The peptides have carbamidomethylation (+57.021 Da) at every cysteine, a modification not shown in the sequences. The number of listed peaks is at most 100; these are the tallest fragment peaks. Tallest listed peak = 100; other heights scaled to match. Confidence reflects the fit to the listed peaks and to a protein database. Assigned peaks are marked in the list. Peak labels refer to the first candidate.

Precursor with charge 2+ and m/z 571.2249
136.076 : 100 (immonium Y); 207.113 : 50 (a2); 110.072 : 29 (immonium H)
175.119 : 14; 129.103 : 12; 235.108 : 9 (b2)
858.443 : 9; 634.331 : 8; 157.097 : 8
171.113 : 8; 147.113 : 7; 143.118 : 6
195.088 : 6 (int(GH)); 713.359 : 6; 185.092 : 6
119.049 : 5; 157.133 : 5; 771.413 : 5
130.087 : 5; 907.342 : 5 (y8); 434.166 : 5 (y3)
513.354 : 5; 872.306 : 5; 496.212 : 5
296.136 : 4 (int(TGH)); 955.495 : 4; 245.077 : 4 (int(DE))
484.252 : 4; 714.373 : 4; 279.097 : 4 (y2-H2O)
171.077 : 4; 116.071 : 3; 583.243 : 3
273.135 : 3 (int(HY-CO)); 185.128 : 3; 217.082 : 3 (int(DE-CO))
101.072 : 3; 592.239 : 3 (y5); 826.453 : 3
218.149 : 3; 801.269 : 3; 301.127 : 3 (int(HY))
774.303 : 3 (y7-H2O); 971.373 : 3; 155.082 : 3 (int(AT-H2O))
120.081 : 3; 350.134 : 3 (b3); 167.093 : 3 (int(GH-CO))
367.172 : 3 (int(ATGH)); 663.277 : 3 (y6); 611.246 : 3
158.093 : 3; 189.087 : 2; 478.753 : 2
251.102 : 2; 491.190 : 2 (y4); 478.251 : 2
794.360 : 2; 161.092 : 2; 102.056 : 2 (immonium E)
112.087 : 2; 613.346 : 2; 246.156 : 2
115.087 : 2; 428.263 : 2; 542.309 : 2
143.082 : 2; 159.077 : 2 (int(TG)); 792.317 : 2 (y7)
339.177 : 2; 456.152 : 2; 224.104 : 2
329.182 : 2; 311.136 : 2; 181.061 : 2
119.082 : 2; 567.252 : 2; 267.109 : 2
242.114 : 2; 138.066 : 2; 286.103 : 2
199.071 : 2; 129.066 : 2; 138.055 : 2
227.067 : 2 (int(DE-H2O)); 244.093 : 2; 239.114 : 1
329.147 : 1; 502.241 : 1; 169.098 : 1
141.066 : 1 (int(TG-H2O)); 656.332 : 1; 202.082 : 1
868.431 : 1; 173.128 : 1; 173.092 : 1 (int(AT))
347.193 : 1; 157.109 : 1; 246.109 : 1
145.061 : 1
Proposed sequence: AYDEATGHYD (confidence 85%); alternatively something else (confidence 15%)
Calculated monoisotopic mass: 1140.4360 Da | Precursor mass error: -0.6 ppm | Explained intensity: 52% | Bonds covered: 6 of 9 | Precursor neutral mass: 1140.435 Da | Specificity: one end was not made by the enzyme | Residues whose order the peaks leave open: A1-Y2, H8-D10

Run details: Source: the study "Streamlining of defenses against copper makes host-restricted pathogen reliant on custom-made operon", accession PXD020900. The sample was taken from Bordetella bronchiseptica. Digest: trypsin. Measurements were performed with Q Exactive as the instrument.